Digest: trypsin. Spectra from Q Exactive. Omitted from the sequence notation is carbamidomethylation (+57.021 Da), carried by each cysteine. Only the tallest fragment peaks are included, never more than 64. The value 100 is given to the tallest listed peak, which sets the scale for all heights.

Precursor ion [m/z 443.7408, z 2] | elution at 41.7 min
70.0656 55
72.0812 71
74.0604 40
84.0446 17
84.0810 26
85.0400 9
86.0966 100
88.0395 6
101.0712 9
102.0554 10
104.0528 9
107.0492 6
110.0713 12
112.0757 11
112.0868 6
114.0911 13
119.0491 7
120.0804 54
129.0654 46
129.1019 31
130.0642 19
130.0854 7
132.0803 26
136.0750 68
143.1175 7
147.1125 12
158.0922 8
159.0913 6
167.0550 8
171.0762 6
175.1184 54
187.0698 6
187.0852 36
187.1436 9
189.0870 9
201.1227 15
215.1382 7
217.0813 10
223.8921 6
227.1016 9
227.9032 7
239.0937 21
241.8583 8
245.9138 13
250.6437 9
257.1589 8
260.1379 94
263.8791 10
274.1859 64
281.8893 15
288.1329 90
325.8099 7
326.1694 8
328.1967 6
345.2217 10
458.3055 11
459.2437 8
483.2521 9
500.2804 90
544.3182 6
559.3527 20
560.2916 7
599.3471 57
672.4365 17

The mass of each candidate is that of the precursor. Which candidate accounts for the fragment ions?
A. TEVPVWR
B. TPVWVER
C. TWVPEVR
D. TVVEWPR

C, sequence TWVPEVR.

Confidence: 0.95
Assigned peaks:
260.1379: a2
500.2804: y4
288.1329: b2
72.0812: imm(V)
274.1859: y2
599.3471: y5
70.0656: imm(P)
175.1184: y1
74.0604: a1
84.0446: imm(E-H2O)
102.0554: imm(E)
227.1016: int PE
483.2521: y4-NH3
250.6437: y4²⁺
257.1589: y2-NH3
326.1694: int VPE
158.0922: y1-NH3
159.0913: imm(W)
112.0868: imm(R-NH3)